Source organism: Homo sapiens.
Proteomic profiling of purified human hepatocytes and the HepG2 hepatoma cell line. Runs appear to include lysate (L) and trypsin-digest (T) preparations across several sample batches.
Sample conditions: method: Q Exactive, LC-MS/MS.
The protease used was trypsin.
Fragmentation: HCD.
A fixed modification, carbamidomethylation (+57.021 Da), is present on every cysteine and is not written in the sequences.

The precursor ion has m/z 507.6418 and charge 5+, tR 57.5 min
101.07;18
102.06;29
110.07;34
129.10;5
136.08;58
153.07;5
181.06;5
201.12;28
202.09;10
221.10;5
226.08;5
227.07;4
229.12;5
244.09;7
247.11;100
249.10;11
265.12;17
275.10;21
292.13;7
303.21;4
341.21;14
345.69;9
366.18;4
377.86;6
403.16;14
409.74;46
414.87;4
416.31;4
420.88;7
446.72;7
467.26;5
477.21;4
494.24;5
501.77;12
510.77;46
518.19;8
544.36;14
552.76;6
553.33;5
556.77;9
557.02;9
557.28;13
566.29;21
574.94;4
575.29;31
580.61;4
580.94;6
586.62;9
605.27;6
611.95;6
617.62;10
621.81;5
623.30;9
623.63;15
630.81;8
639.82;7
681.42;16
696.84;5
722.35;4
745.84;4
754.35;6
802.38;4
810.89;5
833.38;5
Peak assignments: 303.21 y2, 544.36 y4, 681.42 y5, 341.21 y5²⁺, 409.74 y6²⁺, 510.77 y8²⁺, 575.29 y9²⁺, 639.82 y10²⁺, 696.84 y11²⁺, 754.35 y12²⁺, 810.89 y13²⁺, 586.62 y14³⁺, 802.38 y19³⁺, 129.10 y1-H2O, 501.77 y8-H2O²⁺, 566.29 y9-H2O²⁺, 630.81 y10-H2O²⁺, 745.84 y12-NH3²⁺, 275.10 b2-H2O, 403.16 b3-H2O, 518.19 b4-H2O, 102.06 a1, 265.12 a2, 201.12 DL-CO internal, 229.12 DL internal, 244.09 QD internal, 292.13 YQ internal, 366.18 HLD internal, 494.24 DLQH internal, 101.07 immonium Q, 110.07 immonium H, 136.08 immonium Y
Proposed peptides:
1. EYQDLQHLDNEESDHHQLRK: almost certain, 99%
Calculated mass: 2533.1582 Da
Taxon: Homo sapiens
Observed mass: 2533.173 Da
Residues whose order the peaks leave open: Y2-Q6, S13-D14, Q17-L18, R19-K20